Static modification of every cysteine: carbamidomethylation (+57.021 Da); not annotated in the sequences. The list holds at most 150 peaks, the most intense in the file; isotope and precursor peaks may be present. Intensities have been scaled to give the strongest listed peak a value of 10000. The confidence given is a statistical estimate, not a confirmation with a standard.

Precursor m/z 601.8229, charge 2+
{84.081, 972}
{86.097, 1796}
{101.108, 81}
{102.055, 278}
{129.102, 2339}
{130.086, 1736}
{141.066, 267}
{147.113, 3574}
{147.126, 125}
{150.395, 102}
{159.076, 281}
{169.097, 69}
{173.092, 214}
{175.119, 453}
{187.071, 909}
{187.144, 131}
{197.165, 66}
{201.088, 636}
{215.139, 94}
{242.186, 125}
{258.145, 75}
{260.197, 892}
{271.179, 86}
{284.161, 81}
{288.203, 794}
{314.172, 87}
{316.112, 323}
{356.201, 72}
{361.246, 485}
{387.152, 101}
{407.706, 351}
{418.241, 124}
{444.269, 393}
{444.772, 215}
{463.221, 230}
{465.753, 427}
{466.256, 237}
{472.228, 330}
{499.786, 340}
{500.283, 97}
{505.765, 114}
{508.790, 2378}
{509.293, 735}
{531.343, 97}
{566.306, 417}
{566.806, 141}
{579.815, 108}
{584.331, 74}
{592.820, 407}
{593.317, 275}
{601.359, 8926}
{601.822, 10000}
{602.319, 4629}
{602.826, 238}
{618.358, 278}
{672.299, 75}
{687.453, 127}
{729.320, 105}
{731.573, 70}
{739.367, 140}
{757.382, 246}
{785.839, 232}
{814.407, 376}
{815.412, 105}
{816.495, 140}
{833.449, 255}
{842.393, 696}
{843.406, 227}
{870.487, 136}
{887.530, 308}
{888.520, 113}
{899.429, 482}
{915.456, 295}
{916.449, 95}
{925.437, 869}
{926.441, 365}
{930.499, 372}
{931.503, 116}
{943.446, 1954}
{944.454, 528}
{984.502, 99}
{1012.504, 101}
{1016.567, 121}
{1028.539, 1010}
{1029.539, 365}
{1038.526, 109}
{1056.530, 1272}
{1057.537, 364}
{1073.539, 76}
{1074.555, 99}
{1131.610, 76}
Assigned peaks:
ion	m/z
y1	147.113
y2	260.197
y3	361.246
y5	531.343
y6	687.453
y7	816.495
y8	887.530
y8²⁺	444.269
y9	1016.567
y9²⁺	508.790
y10	1131.610
y10²⁺	566.306
b2	187.071
b3	316.112
b4	387.152
b6	672.299
b7	729.320
b8	842.393
b9	943.446
b9²⁺	472.228
b10	1056.530
y1-H2O	129.102
y1-NH3	130.086
y2-H2O	242.186
y9-H2O²⁺	499.786
b9-H2O	925.437
b9-H2O²⁺	463.221
b10-H2O	1038.526
a2	159.076
a8	814.407
a9	915.456
a10	1028.539
prec-H2O²⁺	592.820
prec²⁺	601.822
internal-EA-CO	173.092
internal-IT-CO	187.144
internal-EA	201.088
internal-IT	215.139
immonium K-NH3	84.081
immonium L/I	86.097
immonium K	101.108
immonium E	102.055
y8²⁺ 13C	444.772
y9-H2O²⁺ 13C	500.283
y9²⁺ 13C	509.293
y10²⁺ 13C	566.806
prec-H2O²⁺ 13C	593.317
prec²⁺ 13C	602.319
a8 13C	815.412
b9-H2O 13C	926.441
b9 13C	944.454
a10 13C	1029.539
b10 13C	1057.537
Proposed sequence: ADEAERGITIK, confident
Molecular formula: C50H87N15O19; Error: +0.8 ppm; Intensity explained: 74%; Bonds covered: 10 of 10; Stretches of unproven order: none

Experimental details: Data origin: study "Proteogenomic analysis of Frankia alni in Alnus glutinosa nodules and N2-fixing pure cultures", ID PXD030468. Sample details: organism: Frankia alni; strain: ACN14a. The sample was digested using trypsin. Spectra from Q Exactive HF.